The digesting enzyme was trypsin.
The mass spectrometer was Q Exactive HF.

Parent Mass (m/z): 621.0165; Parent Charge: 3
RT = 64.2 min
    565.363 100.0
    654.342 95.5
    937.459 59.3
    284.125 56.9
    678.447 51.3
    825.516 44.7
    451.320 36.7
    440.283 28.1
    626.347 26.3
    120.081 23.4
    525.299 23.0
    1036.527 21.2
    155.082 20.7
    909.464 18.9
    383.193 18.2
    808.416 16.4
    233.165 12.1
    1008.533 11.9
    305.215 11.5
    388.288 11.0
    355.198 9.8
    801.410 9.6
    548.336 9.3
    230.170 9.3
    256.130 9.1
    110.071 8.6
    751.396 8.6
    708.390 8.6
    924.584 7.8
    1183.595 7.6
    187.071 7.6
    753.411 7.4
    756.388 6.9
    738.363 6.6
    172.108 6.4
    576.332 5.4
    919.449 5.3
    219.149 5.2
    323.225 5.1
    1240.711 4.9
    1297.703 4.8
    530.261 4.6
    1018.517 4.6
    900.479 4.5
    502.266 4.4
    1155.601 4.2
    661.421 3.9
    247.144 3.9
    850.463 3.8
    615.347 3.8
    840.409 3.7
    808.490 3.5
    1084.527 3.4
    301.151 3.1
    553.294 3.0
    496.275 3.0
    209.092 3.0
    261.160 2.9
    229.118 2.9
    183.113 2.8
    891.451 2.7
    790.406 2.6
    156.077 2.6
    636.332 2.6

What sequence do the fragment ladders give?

Taking the precursor at m/z 621.0165 with its charge of 3+, we get a neutral mass of 1860.028 Da.

Here is the y series, read from the C-terminus and starting from water plus a proton (19.018):
y1 451.320: +432.302 = K(+304.21)
y2 565.363: +114.043 = N
y3 678.447: +113.084 = L/I
y4 825.516: +147.069 = F
y5 924.584: +99.068 = V
What is left from the last y ion to MH+: 936.45 = an unread stretch

b series, read from the N-terminus, starting from a proton (1.007):
b2 525.299: +524.292 = a gap (could be G + Y, after taking off the terminal +304.21, in either order)
b3 654.342: +129.043 = E
b4 751.396: +97.054 = P
b5 808.416: +57.020 = G
b6 937.459: +129.043 = E
b7 1036.527: +99.068 = V
b8 1183.595: +147.068 = F
Whole peptide (MH+, less water) minus the last b ion: 659.43 = an unread stretch

That gives {524.292}EPGEVFLNK(tmtpro); these steps do not settle the rest. L stands for leucine or isoleucine, which have the same mass.

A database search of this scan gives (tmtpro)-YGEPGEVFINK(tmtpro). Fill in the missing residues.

(tmtpro)-YG weighs 524.292, for the gap of 524.292.
The whole peptide comes to 1860.028 Da, against 1860.028 measured.

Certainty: near certain, 99%
Assigned peaks: 120.081 -> immonium F, 155.082 -> internal PG, 187.071 -> internal GE, 219.149 -> internal VF-CO, 229.118 -> internal EV, 233.165 -> internal FI-CO, 247.144 -> internal VF, 261.160 -> internal FI, 284.125 -> internal GEP, 305.215 -> whole tag, 383.193 -> internal PGEV, 440.283 -> a1, 451.320 -> y1, 525.299 -> b2, 530.261 -> internal PGEVF, 548.336 -> y2-NH3, 565.363 -> y2, 615.347 -> p-NH3+++, 626.347 -> a3, 636.332 -> b3-H2O, 654.342 -> b3, 661.421 -> y3-NH3, 678.447 -> y3, 751.396 -> b4, 790.406 -> b5-H2O, 808.416 -> b5, 808.490 -> y4-NH3, 825.516 -> y4, 909.464 -> a6, 919.449 -> b6-H2O, 924.584 -> y5, 937.459 -> b6, 1008.533 -> a7, 1018.517 -> b7-H2O, 1036.527 -> b7, 1155.601 -> a8, 1183.595 -> b8